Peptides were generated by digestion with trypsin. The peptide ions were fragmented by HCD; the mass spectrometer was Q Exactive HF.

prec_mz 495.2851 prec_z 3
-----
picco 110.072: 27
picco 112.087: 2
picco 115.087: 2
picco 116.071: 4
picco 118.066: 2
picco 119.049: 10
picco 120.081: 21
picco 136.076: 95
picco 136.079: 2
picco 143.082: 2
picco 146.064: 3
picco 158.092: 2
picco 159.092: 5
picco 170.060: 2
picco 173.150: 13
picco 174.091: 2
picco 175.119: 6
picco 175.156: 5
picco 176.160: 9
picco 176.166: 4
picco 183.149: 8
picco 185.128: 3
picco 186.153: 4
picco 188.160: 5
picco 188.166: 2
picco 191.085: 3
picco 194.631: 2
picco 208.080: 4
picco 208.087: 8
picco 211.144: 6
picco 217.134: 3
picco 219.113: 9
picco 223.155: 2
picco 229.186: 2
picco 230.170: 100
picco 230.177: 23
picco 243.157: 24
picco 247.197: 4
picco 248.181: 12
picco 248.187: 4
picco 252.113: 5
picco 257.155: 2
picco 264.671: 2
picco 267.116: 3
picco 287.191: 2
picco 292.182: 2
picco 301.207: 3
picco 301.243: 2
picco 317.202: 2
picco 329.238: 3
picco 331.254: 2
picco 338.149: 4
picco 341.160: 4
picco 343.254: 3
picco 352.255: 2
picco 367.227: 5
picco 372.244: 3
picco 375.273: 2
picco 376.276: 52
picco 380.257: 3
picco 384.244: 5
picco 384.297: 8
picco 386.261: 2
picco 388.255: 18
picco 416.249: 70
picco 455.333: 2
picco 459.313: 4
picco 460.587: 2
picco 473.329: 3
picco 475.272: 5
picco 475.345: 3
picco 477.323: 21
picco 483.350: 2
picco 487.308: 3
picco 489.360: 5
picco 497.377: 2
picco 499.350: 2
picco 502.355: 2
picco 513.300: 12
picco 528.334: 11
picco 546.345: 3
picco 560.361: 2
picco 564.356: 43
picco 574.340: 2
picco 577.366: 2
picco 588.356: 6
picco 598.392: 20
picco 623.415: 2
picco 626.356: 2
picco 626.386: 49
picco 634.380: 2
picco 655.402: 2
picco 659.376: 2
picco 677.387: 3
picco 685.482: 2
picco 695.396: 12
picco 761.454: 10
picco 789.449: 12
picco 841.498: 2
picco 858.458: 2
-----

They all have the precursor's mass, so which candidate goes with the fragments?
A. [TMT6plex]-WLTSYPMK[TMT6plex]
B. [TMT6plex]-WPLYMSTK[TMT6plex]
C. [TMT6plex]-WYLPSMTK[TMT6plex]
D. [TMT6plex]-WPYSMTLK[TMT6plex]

The answer is B. b and y ions with a match: 2 for A, 9 for B, 5 for C and 4 for D.

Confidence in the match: secure
Fragment annotation: 136.08 (imm. Y); 159.09 (imm. W); 183.15 (internal PL-CO); 211.14 (internal PL); 230.17 (tag ion); 376.28 (y1+); 388.26 (a1+); 416.25 (b1+); 459.31 (y2-H2O+); 477.32 (y2+); 513.30 (b2+); 546.35 (y3-H2O+); 564.36 (y3+); 598.39 (a3+); 626.39 (b3+); 677.39 (y4-H2O+); 695.40 (y4+); 761.45 (a4+); 789.45 (b4+); 858.46 (y5+)